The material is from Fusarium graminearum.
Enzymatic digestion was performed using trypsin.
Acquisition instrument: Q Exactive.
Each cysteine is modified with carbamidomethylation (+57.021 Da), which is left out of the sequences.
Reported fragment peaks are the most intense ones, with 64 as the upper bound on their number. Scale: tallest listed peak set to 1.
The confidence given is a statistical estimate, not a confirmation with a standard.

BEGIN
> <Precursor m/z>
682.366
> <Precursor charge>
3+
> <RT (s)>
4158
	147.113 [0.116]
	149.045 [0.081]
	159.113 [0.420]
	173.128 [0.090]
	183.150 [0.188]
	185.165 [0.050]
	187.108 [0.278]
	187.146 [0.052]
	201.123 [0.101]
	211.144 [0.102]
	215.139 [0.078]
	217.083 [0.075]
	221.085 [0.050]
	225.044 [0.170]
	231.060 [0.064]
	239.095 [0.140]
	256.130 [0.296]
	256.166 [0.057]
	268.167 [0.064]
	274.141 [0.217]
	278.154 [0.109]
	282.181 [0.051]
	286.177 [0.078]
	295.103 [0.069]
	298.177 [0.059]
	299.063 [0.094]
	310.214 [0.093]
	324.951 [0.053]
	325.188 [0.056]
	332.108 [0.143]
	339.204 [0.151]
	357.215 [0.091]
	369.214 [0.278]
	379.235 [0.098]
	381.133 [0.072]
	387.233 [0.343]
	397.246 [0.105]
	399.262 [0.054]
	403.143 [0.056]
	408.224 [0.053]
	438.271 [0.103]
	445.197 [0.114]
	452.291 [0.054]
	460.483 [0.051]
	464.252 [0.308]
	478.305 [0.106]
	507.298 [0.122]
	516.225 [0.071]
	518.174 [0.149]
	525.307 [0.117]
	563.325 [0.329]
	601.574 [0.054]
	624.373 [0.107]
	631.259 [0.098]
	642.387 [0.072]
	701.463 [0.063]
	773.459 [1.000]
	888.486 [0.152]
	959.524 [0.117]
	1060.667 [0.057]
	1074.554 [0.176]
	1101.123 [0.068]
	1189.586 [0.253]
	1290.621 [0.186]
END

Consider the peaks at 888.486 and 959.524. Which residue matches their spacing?
Gap 71.038: alanine (A), residue mass 71.037.

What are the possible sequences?
* SVSIVGVLTDDADPIVSVMK: confident

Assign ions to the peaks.
773.459 = y7; 159.113 = a2; 387.233 = y7²⁺; 563.325 = y5; 464.252 = y4; 256.130 = b3-H2O; 187.108 = b2; 369.214 = b4-H2O; 1189.586 = y11; 274.141 = b3; 183.150 = PI-CO internal; 1290.621 = y12; 1074.554 = y10; 888.486 = y8; 332.108 = TDD internal; 525.307 = b6-H2O; 959.524 = y9; 147.113 = y1; 278.154 = y2; 624.373 = b7-H2O; 397.246 = PIVS internal; 211.144 = PI internal; 201.123 = SI internal; 310.214 = PIV internal; 357.215 = SIVG internal; 173.128 = SI-CO internal; 215.139 = LT internal; 286.177 = VSV internal; 217.083 = TD internal; 642.387 = b7; 268.167 = VSV-H2O internal; 231.060 = DD internal; 256.166 = VGV internal; 399.262 = VSIV internal; 187.146 = LT-CO internal